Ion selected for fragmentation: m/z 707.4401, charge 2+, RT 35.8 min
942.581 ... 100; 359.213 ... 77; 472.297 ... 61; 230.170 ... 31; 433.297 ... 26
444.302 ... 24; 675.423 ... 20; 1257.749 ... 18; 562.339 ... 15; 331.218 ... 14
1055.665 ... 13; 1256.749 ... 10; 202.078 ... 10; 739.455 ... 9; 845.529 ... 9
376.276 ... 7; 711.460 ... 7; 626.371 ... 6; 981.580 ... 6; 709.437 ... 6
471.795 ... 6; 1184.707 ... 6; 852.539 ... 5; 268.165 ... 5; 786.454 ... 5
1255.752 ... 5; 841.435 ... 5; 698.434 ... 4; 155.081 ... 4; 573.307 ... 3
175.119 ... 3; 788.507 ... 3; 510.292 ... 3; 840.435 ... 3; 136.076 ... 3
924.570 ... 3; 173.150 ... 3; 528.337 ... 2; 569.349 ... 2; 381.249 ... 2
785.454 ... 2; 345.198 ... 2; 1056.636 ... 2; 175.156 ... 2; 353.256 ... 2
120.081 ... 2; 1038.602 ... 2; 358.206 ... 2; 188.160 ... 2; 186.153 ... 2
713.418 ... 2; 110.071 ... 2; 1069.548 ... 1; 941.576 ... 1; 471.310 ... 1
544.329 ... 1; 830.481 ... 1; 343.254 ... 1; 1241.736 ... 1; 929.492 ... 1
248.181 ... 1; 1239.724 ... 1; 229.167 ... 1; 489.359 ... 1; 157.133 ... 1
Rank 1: (+229.16)-EIPGILEGK(+229.16) - 99%
Molecular formula: C59[13C]8H114N12[15N]2O18; Precursor error: +0.8 ppm; Matched intensity: 81%; Bond coverage: 8 of 8; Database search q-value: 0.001; Order not shown by the fragments: none
Peak annotations: internal PG 155.08 | whole tag 230.17 | internal IPG 268.17 | a1 331.22 | b1 359.21 | y1 376.28 | internal IPGI 381.25 | y2 433.30 | a2 444.30 | y7²⁺ 471.80 | b2 472.30 | internal PGILE 510.29 | y8²⁺ 528.34 | y3-H2O 544.33 | y3 562.34 | b3 569.35 | b4 626.37 | y4 675.42 | parent-H2O²⁺ 698.43 | a5 711.46 | b5 739.46 | y5 788.51 | y6 845.53 | b6 852.54 | y7-H2O 924.57 | y7 942.58 | b7 981.58 | b8 1038.60 | y8 1055.67

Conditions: Source species: Chryseobacterium sp. P567. Sample conditions: strain: WX1; material: cells; time: 24 h; medium: doxycycline degradation medium. For digestion, trypsin was used. How were the spectra acquired? On Orbitrap Exploris 480, using HCD.